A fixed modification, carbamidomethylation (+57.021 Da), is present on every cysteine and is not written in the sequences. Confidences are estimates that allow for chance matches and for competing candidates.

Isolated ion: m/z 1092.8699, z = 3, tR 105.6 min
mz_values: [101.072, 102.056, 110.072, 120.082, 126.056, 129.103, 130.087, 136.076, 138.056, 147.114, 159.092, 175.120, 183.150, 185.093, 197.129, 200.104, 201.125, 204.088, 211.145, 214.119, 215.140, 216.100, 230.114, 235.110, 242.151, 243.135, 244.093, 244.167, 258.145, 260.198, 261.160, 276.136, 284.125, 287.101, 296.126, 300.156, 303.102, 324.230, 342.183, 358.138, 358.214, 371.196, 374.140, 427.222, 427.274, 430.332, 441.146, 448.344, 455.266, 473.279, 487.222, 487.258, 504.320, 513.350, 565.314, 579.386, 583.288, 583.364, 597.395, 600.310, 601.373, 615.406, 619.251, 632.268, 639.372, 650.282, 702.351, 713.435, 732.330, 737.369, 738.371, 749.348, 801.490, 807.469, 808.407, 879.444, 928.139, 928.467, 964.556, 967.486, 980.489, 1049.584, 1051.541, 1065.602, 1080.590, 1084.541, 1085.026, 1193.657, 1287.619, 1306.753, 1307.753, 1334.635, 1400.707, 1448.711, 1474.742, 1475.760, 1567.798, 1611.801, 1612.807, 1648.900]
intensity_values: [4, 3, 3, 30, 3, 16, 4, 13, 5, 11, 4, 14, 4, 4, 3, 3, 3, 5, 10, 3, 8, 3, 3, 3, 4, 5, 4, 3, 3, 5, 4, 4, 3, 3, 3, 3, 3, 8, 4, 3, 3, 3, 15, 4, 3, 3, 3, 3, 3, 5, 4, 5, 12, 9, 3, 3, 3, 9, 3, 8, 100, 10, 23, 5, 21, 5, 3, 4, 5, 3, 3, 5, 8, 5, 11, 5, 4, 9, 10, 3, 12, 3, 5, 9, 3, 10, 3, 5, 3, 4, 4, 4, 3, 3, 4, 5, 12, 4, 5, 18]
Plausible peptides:
* SDVNSFVTECEPSELFQLQTYSLPPFLK via the M+1 peak | highly likely, 90%
Mods: only the fixed ones; Taxon: Homo sapiens; Measured neutral mass: 3275.588 Da (M+1 peak); Order not shown by the fragments: S1-F6, T8-Q17, S22-L23, P25-F26
Fragment matches:
- imm(Q), 101.07
- imm(E), 102.06
- imm(F), 120.08
- y1-H2O, 129.10
- y1-NH3, 130.09
- imm(Y), 136.08
- y1, 147.11
- y2, 260.20
- b3-H2O, 284.13
- int PPF, 342.18
- int PFL, 358.21
- int PSEL, 427.22
- int LPPF, 455.27
- y4, 504.32
- y5, 601.37
- b6-H2O, 632.27
- b6, 650.28
- int PSELFQ, 702.35
- b7-NH3, 732.33
- b7, 749.35
- y7, 801.49
- y8, 964.56
- y9, 1065.60
- y10, 1193.66
- y11, 1306.75
- y11 13C, 1307.75

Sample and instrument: The origin of the sample is Homo sapiens. Recorded for this sample: material: bladder tissue; method: LC-MS/MS, Q Exactive HF. Digest: trypsin. The data were collected using HCD fragmentation.